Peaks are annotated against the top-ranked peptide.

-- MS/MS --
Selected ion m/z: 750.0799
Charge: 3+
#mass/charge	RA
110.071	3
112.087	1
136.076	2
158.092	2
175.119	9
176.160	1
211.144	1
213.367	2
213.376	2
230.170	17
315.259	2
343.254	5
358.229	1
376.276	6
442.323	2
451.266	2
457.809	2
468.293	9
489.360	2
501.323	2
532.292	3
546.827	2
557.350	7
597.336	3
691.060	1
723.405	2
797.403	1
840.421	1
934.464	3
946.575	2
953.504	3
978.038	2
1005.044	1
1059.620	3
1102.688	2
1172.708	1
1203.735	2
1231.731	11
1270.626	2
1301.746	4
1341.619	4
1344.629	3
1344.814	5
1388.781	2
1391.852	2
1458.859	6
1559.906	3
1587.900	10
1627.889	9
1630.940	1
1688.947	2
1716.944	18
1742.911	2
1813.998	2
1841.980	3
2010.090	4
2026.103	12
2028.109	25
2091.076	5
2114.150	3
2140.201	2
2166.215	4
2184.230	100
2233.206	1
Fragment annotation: 175.119 y1+; 532.292 y4+; 343.254 b1+; 442.323 b2+; 557.350 b3+; 457.809 b4++; 501.323 b5++; 1102.688 b6+; 1231.731 b7+; 1344.814 b8+; 1458.859 b9+; 1587.900 b10+; 1716.944 b11+; 1813.998 b12+; 158.092 y1-NH3+; 468.293 y4-CH4SO+; 597.336 y5-CH4SO+; 840.421 y7-CH4SO+; 953.504 y8-CH4SO+; 1270.626 y11-CH4SO+; 1627.889 y12-CH4SO+; 1742.911 y13-CH4SO+; 1841.980 y14-CH4SO+; 315.259 a1+; 1203.735 a7+; 1559.906 a10+; 1688.947 a11+; 112.087 imm(R-NH3); 230.170 cleaved tag
Possible identities: {"(tmt)-LVDK(tmt)STELNEEPLM(ox)R": "very strong, 99%"}
Formula: C91[13C]8H168N22[15N]2O32S; Backbone bonds with an ion: 13 of 14; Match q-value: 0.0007; Measured neutral mass: 2247.218 Da

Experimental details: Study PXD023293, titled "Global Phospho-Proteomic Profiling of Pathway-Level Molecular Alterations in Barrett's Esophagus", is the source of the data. Sample organism: Homo sapiens. Sample conditions: material: esophageal biopsy; multiplexed: Barrett's esophagus, paired adjacent normal and non-Barrett's control biopsies. Proteolysis: trypsin. Mass spectrometer used: Q Exactive HF-X. Charge deconvolution was applied to those fragments whose charge was readable.